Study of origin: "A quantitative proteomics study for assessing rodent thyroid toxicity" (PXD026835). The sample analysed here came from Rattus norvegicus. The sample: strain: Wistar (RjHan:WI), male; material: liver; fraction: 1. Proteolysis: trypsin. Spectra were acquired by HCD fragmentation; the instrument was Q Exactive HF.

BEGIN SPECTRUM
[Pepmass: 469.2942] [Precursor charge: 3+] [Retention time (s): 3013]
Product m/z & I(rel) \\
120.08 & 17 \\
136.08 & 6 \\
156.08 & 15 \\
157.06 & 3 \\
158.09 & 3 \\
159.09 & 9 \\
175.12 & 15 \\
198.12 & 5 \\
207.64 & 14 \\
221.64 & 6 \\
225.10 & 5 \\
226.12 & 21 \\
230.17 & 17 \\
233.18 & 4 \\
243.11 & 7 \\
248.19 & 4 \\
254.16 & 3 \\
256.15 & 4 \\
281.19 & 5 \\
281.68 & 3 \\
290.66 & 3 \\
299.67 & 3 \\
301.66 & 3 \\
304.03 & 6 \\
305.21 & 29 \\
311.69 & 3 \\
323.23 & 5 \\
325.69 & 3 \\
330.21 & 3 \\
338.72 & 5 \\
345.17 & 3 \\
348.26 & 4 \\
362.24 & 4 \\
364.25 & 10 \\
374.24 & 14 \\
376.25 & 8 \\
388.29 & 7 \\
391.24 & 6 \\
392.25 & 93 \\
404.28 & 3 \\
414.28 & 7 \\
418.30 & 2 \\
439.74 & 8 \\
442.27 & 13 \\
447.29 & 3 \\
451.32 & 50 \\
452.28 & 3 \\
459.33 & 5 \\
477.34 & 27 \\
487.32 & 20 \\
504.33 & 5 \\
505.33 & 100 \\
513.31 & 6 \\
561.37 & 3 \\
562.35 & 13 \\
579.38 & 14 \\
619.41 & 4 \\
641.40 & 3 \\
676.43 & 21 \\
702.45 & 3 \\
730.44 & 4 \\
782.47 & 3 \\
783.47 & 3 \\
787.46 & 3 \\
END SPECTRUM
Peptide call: [+304.2071]-SLPQPQK[+304.2071], 0.95
PTMs: a TMTpro tag on the N-terminus and a TMTpro tag on K7 | Theoretical neutral mass: 1404.8586 Da | Explained intensity: 61% | Protein's organism: Rattus norvegicus | Residues whose order the peaks leave open: P3-Q4
Fragment matches: 198.12 (int. PQ-CO), 226.12 (int. PQ), 281.68 (y2-NH3^2), 305.21 (cleaved tag), 330.21 (y3-NH3^2), 338.72 (y3^2), 364.25 (a1), 392.25 (b1), 451.32 (y1), 477.34 (a2), 487.32 (b2-H2O), 505.33 (b2), 561.37 (y2-H2O), 562.35 (y2-NH3), 579.38 (y2), 676.43 (y3), 702.45 (a4), 730.44 (b4), 787.46 (y4-NH3)